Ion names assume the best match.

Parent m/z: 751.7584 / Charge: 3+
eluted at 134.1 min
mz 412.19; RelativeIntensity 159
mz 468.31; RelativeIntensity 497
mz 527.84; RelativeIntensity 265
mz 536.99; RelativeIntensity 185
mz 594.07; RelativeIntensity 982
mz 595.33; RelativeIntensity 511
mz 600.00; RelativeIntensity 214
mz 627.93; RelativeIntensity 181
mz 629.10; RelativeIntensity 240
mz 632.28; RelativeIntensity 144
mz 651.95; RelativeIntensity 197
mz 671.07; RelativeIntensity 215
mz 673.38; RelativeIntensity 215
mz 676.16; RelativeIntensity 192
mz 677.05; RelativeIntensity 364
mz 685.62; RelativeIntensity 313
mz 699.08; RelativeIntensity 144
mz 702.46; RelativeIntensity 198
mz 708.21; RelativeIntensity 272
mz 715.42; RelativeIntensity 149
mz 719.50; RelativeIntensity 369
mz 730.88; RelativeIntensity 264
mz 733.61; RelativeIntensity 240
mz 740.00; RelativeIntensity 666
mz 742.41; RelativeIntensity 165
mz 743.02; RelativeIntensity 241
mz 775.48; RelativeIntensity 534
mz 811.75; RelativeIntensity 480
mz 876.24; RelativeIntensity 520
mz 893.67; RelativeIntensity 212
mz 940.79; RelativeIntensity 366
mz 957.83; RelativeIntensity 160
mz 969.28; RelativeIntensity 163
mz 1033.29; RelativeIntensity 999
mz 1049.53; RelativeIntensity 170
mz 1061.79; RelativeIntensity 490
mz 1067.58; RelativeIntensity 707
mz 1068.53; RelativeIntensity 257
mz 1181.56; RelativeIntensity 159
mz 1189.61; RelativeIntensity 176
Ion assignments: y(6)+ = 632.28; y(11)+ = 1067.58; y(12)+ +N = 1181.56; b(4)+ = 468.31; b(7)+ +PPL = 775.48; b(10)++ +PSL = 536.99; b(11)++ +N = 594.07; b(13)++ +PG = 671.07; b(14)++ +P = 719.50; b(16)++ +AL = 811.75; b(17)++ +E = 876.24; b(18)++ +E = 940.79; b(19)++ +G = 969.28; b(20)++ +Q = 1033.29; b(21)++ +G = 1061.79; y(11)+ isotope = 1068.53
Ranking:
- RVLVPPLPSLNPGPALEEGQGL | high
Modifications: none
Calculated mass: 2252.2529 Da
Explained intensity: 54%
Bond coverage: 12 of 21
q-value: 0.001
From protein: Nectin-4 (NECTIN4, Q96NY8)
Residues: 144-165
Protein's organism: Homo sapiens
Measured neutral mass: 2252.253 Da

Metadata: This one is from Homo sapiens. Proteins were proteolysed with chymotrypsin. The fragments were produced by CID. Expect fragment mass errors of up to 0.5 m/z.